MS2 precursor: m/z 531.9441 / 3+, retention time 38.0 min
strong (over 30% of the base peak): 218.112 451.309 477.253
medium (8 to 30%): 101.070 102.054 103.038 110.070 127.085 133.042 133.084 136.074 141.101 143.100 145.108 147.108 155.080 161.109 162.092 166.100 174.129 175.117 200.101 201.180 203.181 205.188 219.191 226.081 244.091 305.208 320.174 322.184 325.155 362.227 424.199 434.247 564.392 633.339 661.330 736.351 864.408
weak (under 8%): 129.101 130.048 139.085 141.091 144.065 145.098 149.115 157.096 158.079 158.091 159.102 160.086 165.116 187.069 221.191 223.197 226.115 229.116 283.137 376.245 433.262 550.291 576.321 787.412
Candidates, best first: {"(itraq8)-GDVGPGAGEVEFR": "firm"}
Modifications: an iTRAQ 8-plex tag on the N-terminus
Calculated mass: 1592.8101 Da
Precursor error: +0.2 ppm
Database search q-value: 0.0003
Measured neutral mass: 1592.810 Da
Residues the ladder does not order: G8-E9
Fragment matches: 102.05 imm E, 158.09 y1-NH3+, 175.12 y1+, 226.12 y3++, 283.14 internal GPGA, 305.21 whole tag, 322.18 y2+, 362.23 b1+, 424.20 y8-NH3++, 477.25 b2+, 550.29 y4+, 576.32 b3+, 633.34 b4+, 661.33 y5-H2O+, 736.35 y6+, 787.41 b6+, 864.41 y8+

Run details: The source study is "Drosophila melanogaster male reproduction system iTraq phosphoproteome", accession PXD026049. Taxonomy: Drosophila melanogaster. The study asks how Wolbachia (wMel) infection changes the phosphoproteome of the male reproductive system of Drosophila melanogaster, in relation to spermatogenesis. Male reproductive systems from Wolbachia-infected flies and uninfected (Wolbachia-free) flies were compared in three biological replicates each using iTRAQ labelling and phosphopeptide enrichment. The peptides come from proteins digested with trypsin. MS2 spectra: HCD, acquired on Q Exactive HF.